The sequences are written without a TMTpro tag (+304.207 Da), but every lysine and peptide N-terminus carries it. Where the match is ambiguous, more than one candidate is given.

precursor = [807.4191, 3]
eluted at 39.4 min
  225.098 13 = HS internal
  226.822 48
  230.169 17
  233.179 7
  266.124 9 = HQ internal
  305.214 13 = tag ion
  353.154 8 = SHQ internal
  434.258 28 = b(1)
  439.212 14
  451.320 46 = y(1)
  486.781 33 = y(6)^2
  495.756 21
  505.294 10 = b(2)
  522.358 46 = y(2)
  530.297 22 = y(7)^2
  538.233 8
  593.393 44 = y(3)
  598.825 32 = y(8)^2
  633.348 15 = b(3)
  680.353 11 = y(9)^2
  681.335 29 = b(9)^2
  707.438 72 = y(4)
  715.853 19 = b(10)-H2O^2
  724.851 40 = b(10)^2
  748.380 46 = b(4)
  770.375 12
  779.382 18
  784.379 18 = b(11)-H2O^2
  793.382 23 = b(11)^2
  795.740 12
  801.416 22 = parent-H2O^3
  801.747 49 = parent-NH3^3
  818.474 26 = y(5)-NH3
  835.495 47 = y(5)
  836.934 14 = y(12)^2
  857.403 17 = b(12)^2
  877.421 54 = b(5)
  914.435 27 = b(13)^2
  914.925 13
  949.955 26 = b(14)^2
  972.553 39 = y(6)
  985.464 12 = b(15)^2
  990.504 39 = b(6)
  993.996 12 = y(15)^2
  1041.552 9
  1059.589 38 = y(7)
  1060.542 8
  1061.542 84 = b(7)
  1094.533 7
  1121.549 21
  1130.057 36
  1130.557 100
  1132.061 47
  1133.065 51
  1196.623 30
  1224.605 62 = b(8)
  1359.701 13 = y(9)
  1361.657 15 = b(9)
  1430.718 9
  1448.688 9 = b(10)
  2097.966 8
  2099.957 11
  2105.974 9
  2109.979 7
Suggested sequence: EAQDELAYHSHQNAAK
Match probability: 0.99
Theoretical neutral mass: 2419.2377 Da
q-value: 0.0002
Protein match: Acetyl-CoA acyltransferase (Bd2070, Q6MLE2)
Residues: 195-210
Neutral mass: 2419.235 Da

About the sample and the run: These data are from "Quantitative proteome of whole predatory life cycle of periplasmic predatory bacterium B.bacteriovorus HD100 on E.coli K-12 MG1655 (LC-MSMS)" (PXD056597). Sample from Bdellovibrio bacteriovorus HD100. Recorded for this sample: strain: HD100 and K-12 MG1655; material: cell pellet; genotype: wild type; medium: Ca/HEPES buffer. Proteins were subjected to digestion with trypsin. Instrument | Orbitrap Fusion Lumos.